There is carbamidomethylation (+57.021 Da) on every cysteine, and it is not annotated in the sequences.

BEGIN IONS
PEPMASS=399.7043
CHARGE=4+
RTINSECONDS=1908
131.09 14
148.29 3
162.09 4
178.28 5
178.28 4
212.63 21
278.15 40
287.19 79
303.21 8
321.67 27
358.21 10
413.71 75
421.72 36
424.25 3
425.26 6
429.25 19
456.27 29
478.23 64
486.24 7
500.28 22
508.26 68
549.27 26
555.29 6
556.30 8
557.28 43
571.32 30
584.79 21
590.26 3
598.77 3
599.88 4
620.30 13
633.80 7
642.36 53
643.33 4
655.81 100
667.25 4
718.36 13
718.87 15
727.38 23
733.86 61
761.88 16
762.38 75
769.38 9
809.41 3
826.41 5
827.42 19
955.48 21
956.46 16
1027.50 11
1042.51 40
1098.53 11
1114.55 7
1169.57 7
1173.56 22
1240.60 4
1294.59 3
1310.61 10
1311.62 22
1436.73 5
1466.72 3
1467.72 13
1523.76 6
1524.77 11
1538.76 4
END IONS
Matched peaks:
- z1+, 131.09
- c2+, 162.09
- z3++, 212.63
- z4++, 278.15
- z2+, 287.19
- y2+, 303.21
- z5++, 321.67
- c4+, 358.21
- z7++, 413.71
- z3+, 424.25
- z3+H+, 425.26
- c5+, 429.25
- z8++, 478.23
- c6+, 500.28
- z15+++, 508.26
- z10++, 549.27
- z4+, 555.29
- z4+H+, 556.30
- c7+, 571.32
- z11++, 584.79
- z12++, 620.30
- c8+, 642.36
- z5+H+, 643.33
- c14++, 655.81
- z14++, 718.36
- z14++ iso1, 718.87
- c15++, 733.86
- z15++, 761.88
- z7+, 826.41
- z7+H+, 827.42
- c11+, 955.48
- z8+H+, 956.46
- z9+H+, 1027.50
- c12+, 1042.51
- z10+H+, 1098.53
- z11+H+, 1169.57
- c13+, 1173.56
- z12+H+, 1240.60
- c14+, 1310.61
- z14+H+, 1436.73
- c15+, 1466.72
- z15+H+, 1523.76
Candidate sequences:
- GSVPAAAAESPSMHRK | confident
PTMs: none | Theoretical neutral mass: 1594.7886 Da | Share of listed intensity explained: 76% | Backbone bonds with an ion: 13 of 15 | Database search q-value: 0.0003 | Protein: Protein piccolo (Pclo, Q9QYX7) | Position in protein: 66-81 | Species: Mus musculus | Neutral mass: 1594.788 Da | Residues whose order the peaks leave open: V3-P4, S10-P11

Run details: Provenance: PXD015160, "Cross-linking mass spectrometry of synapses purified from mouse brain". organism=Mus musculus. Sample conditions: material: hippocampal synaptosomes; treatment: DSSO cross-linking. Digestion was done with trypsin. MS/MS on LTQ Orbitrap, fragmentation by ETD.